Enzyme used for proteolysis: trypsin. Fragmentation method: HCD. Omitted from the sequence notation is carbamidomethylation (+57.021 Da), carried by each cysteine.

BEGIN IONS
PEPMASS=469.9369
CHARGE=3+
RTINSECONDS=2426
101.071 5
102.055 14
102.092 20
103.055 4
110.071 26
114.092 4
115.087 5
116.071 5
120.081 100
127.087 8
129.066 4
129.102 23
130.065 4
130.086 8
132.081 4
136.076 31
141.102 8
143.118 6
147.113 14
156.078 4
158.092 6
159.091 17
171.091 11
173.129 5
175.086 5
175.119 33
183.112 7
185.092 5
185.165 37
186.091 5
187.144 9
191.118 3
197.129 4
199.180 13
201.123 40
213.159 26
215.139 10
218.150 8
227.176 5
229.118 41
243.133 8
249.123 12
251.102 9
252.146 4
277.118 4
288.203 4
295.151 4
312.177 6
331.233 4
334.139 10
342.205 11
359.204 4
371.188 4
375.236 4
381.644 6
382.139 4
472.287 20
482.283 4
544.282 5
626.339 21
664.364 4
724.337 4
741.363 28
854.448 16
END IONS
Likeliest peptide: VEIVILN[Deamidated]GSGIHR (0.99)
PTMs: deamidation on N7 | Theoretical neutral mass: 1406.7882 Da | Error: +0.5 ppm | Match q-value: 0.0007 | Order taken from the database: V1-E2, V4-I5, G8-S9, G10-I11
Fragment matches: 102.06 [Imm-E], 110.07 [Imm-H], 158.09 [y1-NH3], 175.12 [y1], 201.12 [a2], 229.12 [b2], 295.15 [y2-NH3], 312.18 [y2], 342.21 [b3], 371.19 [y7 2+], 482.28 [y4], 626.34 [y6], 724.34 [y7-NH3], 741.36 [y7], 854.45 [y8]